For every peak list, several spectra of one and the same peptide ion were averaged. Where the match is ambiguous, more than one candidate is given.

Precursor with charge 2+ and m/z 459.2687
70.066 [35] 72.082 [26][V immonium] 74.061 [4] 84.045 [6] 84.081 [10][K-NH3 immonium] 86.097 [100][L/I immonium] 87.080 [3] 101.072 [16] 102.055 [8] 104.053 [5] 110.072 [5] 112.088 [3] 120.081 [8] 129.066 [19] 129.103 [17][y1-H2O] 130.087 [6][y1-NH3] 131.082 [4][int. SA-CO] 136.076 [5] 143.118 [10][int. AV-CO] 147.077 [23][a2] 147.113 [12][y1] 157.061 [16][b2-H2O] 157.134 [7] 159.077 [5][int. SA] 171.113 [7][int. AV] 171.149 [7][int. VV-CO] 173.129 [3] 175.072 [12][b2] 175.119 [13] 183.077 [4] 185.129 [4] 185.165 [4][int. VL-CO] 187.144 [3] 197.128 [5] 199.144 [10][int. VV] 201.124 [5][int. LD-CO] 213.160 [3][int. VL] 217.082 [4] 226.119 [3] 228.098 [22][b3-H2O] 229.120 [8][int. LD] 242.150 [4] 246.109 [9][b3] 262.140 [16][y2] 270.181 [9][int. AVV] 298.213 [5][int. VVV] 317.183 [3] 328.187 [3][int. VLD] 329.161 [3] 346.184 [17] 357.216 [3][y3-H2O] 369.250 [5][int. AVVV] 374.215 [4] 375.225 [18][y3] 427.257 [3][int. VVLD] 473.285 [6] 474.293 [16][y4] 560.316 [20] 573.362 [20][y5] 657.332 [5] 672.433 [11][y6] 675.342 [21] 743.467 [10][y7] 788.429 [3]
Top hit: SSAVVVLDK (0.99)
Mods: none; Molecular formula: C40H72N10O14

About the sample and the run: Sampled organism(s): Escherichia coli. Dissociation method: HCD.